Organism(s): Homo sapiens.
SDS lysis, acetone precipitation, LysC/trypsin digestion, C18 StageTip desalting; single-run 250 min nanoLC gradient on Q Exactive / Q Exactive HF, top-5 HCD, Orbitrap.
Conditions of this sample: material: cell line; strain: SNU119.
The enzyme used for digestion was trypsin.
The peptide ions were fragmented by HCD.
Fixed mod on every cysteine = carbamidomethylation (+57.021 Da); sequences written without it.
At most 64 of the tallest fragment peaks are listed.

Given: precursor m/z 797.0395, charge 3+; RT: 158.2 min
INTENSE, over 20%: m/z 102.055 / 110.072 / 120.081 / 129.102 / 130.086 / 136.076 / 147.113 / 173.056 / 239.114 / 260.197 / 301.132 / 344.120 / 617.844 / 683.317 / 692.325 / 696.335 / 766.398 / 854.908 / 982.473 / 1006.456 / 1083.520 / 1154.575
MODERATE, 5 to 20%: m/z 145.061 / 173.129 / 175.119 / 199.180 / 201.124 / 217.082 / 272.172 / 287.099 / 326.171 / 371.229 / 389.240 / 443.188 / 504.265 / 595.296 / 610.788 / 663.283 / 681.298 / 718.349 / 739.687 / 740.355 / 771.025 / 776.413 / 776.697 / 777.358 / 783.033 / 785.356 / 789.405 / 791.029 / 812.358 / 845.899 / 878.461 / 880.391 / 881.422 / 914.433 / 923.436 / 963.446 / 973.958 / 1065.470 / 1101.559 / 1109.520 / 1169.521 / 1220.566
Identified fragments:
y1 +K 147.113
y2 +I 260.197
y3 +E 389.240
y4 +D 504.265
y6 +YV 766.398
y7 +D 881.422
y8 +T 982.473
y9 +T 1083.520
y10 +H 1220.566
y10^2 610.788
y11^2 +Y 692.325
y14^2 +PID 854.908
y15^2 +H 923.436
y16^2 +T 973.958
y19^3 +NGV 739.687
b1 +[Carbamyl]-E 173.056
b2 +N 287.099
b3 +G 344.120
b4 +V 443.188
b6 +TH 681.298
b9 +PID 1006.456
b10 +Y 1169.521
b14^2 812.358
y1-H2O 129.102
y1-NH3 130.086
y3-H2O 371.229
y11-H2O^2 683.317
y14-H2O^2 845.899
y15-H2O^2 914.433
b6-H2O 663.283
a1 145.061
p-H2O^3 791.029
internal VT-CO 173.129
internal VT 201.124
internal TD 217.082
internal TH 239.114
internal YH 301.132
internal PID 326.171
imm(E) 102.055
imm(H) 110.072
imm(Y) 136.076
Assignment: [Carbamyl]-ENGVTHPIDYHTTDYVDEIK (very strong)
Modified residues: carbamylation on the N-terminus
Monoisotopic mass: 2388.0870 Da
Explained intensity: 75%
Bond coverage: 16 of 19
Protein: Synaptic vesicle membrane protein VAT-1 homolog (VAT1, Q99536)
Protein's organism: Homo sapiens